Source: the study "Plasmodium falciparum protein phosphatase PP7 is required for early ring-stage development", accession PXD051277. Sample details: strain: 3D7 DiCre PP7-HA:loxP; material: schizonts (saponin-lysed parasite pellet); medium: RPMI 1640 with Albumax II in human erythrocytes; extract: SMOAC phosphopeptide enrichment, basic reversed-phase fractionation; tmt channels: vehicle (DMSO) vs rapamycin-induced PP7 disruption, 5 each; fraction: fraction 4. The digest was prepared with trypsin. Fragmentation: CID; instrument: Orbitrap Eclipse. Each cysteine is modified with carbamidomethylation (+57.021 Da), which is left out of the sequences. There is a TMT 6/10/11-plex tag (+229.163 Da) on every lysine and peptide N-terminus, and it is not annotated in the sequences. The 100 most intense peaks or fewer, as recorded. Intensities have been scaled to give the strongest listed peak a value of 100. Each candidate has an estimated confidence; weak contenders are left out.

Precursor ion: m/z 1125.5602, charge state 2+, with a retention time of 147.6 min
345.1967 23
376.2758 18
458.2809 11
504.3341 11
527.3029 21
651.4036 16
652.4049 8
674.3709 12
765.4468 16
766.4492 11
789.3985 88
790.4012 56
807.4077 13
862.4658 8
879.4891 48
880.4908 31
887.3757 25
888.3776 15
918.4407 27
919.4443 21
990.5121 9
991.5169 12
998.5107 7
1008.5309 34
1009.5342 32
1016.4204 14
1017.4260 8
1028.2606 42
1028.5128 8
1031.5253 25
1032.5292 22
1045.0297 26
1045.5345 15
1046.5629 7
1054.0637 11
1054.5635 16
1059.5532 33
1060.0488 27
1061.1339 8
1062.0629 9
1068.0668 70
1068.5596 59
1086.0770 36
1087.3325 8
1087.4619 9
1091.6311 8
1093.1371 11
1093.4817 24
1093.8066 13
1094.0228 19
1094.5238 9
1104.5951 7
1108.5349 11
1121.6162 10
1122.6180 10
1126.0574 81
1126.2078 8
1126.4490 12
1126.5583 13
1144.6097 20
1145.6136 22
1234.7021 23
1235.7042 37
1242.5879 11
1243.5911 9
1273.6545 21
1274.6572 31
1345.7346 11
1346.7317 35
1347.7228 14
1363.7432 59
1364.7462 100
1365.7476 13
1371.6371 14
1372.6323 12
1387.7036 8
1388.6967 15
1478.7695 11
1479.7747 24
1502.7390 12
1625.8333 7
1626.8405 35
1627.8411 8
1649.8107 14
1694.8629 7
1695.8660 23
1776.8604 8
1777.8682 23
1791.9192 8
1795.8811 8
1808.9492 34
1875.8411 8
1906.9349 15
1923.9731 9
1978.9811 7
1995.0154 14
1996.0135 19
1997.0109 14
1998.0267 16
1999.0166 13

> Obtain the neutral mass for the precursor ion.
First m/z − 1.00728, then × 2: 2249.106 Da.

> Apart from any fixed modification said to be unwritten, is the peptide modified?
Yes, record phosphorylation on S3.

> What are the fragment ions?
376.2758 y1 +K
504.3341 y2 +Q
651.4036 y3 +F
765.4468 y4 +N
879.4891 y5 +N
1008.5309 y6 +E
1121.6162 y7 +L
1234.7021 y8 +L
1363.7432 y9 +E
1478.7695 y10 +D
1625.8333 y11 +F
345.1967 b1 +D
458.2809 b2 +L
887.3757 b5 +S(+79.97)FD
1016.4204 b6 +E
1242.5879 b8 +LL
1371.6371 b9 +E
862.4658 y5-NH3
990.5121 y6-H2O
1104.5951 y7-NH3
1345.7346 y9-H2O
1694.8629 y12-H3PO4
527.3029 b3-H3PO4
674.3709 b4-H3PO4
789.3985 b5-H3PO4
918.4407 b6-H3PO4
1031.5253 b7-H3PO4
1144.6097 b8-H3PO4
1273.6545 b9-H3PO4
1387.7036 b10-H3PO4
1776.8604 b13-H3PO4
652.4049 y3 13C
766.4492 y4 13C
790.4012 b5-H3PO4 13C
880.4908 y5 13C
888.3776 b5 13C
919.4443 b6-H3PO4 13C
1009.5342 y6 13C
1017.4260 b6 13C
1032.5292 b7-H3PO4 13C
1122.6180 y7 13C
1145.6136 b8-H3PO4 13C
1243.5911 b8 13C
1274.6572 b9-H3PO4 13C
1372.6323 b9 13C

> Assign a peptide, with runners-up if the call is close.
- DLS(+79.97)FDELLENNFQK	confident

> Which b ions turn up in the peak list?
b1, b2, b5, b6, b8 and b9.

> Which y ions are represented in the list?
y1, y2, y3, y4, y5, y6, y7, y8, y9, y10 and y11.

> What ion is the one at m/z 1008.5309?
m/z 1008.5309 = y6; the last 6 residues (ENNFQK), charge 1+.

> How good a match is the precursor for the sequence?
Error in ppm: +1.6 (calculated m/z 1125.5584).